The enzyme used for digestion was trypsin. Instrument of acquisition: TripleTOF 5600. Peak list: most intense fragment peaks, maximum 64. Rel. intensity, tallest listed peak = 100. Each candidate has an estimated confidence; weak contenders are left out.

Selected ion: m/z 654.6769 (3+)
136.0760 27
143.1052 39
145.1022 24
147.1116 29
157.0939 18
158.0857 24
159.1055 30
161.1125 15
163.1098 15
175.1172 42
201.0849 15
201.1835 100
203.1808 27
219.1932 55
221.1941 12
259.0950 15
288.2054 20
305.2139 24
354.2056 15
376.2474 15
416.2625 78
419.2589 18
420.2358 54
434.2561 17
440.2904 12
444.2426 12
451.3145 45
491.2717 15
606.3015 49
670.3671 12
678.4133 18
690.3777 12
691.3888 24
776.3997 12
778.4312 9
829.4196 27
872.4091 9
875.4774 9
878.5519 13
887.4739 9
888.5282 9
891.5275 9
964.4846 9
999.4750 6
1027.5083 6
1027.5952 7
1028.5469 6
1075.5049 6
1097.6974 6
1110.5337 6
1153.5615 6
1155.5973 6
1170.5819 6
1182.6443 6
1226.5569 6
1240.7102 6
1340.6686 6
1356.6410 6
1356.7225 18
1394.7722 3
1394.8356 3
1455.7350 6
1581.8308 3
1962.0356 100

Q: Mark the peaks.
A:
175.1172,y1 +R
288.2054,y2 +I
416.2625,y4 +AG
887.4739,y8
444.2426,y8^2
1356.7225,y13
420.2358,b1 +(+304.21)-D
491.2717,b2 +A
606.3015,b3 +D
776.3997,b5 +IG
875.4774,b6 +V
670.3671,y6-NH3
999.4750,y9-NH3
305.2139,intact tag

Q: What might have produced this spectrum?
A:
#1 (+304.21)-DADIGVAEAERDAGIR, 99%

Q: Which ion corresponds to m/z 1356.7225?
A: The ion y13 gives the peak at m/z 1356.7225; it corresponds to the last 13 residues (IGVAEAERDAGIR), charge 1+.